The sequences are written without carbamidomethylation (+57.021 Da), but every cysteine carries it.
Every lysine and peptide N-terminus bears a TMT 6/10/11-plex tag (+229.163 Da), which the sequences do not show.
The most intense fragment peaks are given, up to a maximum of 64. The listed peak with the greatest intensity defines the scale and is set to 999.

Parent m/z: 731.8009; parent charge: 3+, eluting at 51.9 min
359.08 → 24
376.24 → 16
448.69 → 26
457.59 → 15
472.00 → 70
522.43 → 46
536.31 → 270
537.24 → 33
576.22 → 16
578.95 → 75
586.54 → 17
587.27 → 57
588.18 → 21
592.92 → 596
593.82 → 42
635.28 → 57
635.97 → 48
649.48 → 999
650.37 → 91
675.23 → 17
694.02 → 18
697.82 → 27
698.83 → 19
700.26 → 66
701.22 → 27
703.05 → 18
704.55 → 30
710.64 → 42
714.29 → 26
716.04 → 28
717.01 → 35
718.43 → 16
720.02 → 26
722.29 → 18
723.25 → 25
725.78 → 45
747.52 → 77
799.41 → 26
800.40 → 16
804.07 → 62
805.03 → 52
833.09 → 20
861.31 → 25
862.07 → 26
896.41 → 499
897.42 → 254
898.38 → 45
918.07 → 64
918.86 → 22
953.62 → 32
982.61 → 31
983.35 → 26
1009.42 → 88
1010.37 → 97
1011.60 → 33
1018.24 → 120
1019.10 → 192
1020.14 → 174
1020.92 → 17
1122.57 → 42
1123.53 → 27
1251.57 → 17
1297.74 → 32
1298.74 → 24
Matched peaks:
y5 587.27
y6 700.26
y7 799.41
y8(2+) 448.69
y9 1009.42
y10 1122.57
y11 1251.57
y14(2+) 918.07
b1 359.08
b5(2+) 536.31
b6(2+) 592.92
b7 1297.74
b7(2+) 649.48
b8(2+) 697.82
b9(2+) 747.52
b10(2+) 804.07
b13(2+) 953.62
b14(2+) 1010.37
y8 or b12(2+) 896.41
y5 13C 588.18
y6 13C 701.22
y7 13C 800.40
y10 13C 1123.53
b7 13C 1298.74
Candidate sequences: {"ELLKELLPVIGQNLR": "confident"}
Mods: only the fixed ones | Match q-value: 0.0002 | Organism: Homo sapiens | Precursor neutral mass: 2192.381 Da | Order not shown by the fragments: L2-K4, G11-N13

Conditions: The sample is from Homo sapiens. Sample details: material: cultured cells (cell lysate); medium: RPMI with 10% FBS. Enzyme: trypsin. Note that the data were acquired on Orbitrap Fusion Lumos with CID fragmentation. Low-resolution MS/MS; allow 0.5 m/z on fragment masses.